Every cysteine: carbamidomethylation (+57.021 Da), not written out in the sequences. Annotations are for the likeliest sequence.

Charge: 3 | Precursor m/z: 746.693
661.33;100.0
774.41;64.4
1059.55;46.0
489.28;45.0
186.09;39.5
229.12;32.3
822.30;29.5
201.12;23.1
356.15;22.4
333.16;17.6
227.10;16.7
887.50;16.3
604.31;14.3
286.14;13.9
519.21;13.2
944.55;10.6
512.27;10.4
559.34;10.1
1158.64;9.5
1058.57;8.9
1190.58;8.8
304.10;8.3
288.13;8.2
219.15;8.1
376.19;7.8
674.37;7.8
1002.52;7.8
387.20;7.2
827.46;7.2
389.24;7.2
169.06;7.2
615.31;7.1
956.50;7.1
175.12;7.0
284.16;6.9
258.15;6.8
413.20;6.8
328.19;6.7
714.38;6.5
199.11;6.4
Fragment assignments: 175.12 -> y1 +R, 376.19 -> y3 +NS, 489.28 -> y4 +L, 604.31 -> y5 +D, 661.33 -> y6 +G, 774.41 -> y7 +I, 887.50 -> y8 +I, 1002.52 -> y9 +D, 1059.55 -> y10 +G, 1190.58 -> y11 +M, 229.12 -> b2 +VE, 328.19 -> b3 +V, 512.27 -> b5-18, 201.12 -> a2, 199.11 -> int(TP), 227.10 -> int(PE), 286.14 -> int(GDI), 304.10 -> int(MGD), 356.15 -> int(PEE), 519.21 -> int(PEEY)
Suggested sequence: VEVTTPEEYMGDIIGDLNSR
Probability: 0.99
PTMs: none; Chemical formula: C95H152N24O36S; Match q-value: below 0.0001; Protein: Elongation factor G (fusA, Q8R602); Precursor neutral mass: 2237.057 Da; Residues whose order the peaks leave open: V1-E2, T4-Y9, N18-S19
Likely interfering peptide: ANFVDGLVDGLLEK (2+, m/z 745.40): 186.09 -> b2, 333.16 -> b3, 389.24 -> y3, 559.34 -> y5, 674.37 -> y6, 1058.57 -> y10

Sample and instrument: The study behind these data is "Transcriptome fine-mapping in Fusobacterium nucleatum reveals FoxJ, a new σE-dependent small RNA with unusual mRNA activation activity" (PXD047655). Derived from Fusobacterium nucleatum subsp. nucleatum ATCC 23726. Recorded for this sample: strain: ATCC 23726; material: cells; genome: NZ_CP028109.1. The digestion used trypsin. Spectra were acquired by HCD fragmentation; the instrument was Orbitrap Fusion.